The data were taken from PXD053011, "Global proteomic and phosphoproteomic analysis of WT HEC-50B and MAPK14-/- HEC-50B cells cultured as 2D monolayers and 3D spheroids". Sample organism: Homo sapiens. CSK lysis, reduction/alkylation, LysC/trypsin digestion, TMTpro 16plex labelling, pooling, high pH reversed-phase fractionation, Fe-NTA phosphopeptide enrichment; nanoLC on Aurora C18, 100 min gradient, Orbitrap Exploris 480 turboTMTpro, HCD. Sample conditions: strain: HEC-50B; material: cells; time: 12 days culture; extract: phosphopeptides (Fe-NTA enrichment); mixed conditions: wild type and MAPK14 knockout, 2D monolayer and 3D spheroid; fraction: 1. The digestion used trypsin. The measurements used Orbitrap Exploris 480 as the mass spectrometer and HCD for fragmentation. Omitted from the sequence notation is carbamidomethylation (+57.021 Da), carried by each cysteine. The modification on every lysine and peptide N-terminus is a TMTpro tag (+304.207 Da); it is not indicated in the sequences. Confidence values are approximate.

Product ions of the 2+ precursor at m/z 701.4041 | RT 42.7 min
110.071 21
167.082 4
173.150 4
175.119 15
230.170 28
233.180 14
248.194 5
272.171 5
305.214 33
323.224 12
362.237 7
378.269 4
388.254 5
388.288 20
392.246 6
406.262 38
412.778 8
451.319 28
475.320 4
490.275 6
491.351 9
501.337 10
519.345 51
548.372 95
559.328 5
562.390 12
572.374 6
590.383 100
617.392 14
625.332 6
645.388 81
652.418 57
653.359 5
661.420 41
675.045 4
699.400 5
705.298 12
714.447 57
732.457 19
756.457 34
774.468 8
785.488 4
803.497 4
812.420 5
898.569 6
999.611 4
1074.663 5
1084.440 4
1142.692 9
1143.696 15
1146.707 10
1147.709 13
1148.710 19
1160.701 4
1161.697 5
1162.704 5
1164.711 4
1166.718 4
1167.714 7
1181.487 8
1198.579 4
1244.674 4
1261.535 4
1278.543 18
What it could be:
  TLAPS(ph)PK, probability 99%
Mods: phosphorylation on S5
Formula: C48[13C]14H107N10[15N]4O19P
Mass error: +0.8 ppm
Bond coverage: 5 of 6
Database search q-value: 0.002
Protein: Mitotic checkpoint serine/threonine-protein kinase BUB1 (BUB1, O43683)
Position in protein: 589-595
Taxon: Homo sapiens
Ion assignments:
b3: 590.383
y2: 548.372
precursor-H3PO4 2+: 652.418
y4-H3PO4: 714.447
b2: 519.345
b1: 406.262
b5-H3PO4: 756.457
whole tag: 305.214
y1: 451.319
y3-H3PO4: 617.392
a3: 562.390
b2-H2O: 501.337
a2: 491.351
b3-H2O: 572.374
y6-H3PO4: 898.569
y4: 812.420
a1: 378.269
y5-H3PO4: 785.488